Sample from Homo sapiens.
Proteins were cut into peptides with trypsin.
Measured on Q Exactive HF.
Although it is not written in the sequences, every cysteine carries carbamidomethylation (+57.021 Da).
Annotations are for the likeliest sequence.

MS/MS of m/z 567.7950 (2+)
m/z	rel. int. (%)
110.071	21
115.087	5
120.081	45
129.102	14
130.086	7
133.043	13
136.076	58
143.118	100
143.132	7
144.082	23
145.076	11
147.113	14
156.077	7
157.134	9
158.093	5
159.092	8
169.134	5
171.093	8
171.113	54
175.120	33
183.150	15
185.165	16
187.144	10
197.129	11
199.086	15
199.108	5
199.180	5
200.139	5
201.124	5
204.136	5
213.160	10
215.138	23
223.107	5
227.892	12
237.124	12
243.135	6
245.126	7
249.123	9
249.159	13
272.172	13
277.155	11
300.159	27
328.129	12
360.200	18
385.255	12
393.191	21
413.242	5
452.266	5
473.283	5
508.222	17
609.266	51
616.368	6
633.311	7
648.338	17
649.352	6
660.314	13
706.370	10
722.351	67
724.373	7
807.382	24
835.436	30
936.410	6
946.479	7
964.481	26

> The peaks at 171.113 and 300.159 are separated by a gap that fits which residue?
The spacing comes out at 129.046. That corresponds to glutamate (E), residue mass 129.043.

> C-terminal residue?
R, that is, arginine.

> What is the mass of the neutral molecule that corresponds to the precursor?
Applying (m/z − 1.00728) × 2 yields 1133.575 Da.

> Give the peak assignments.
175.12 is y1 +R | 393.19 is y3 +MS | 508.22 is y4 +D | 609.27 is y5 +T | 722.35 is y6 +L | 835.44 is y7 +I | 964.48 is y8 +E | 171.11 is b2 +GI | 300.16 is b3 +E | 413.24 is b4 +I | 158.09 is y1-NH3 | 245.13 is y2-NH3 | 946.48 is y8-H2O | 143.12 is a2 | 187.14 is LT-CO internal | 197.13 is LT-H2O internal | 215.14 is LT internal | 243.14 is IE internal

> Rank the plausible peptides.
GIEILTDMSR
Estimated confidence: near certain, 99%

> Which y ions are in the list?
y1, y3, y4, y5, y6, y7 and y8.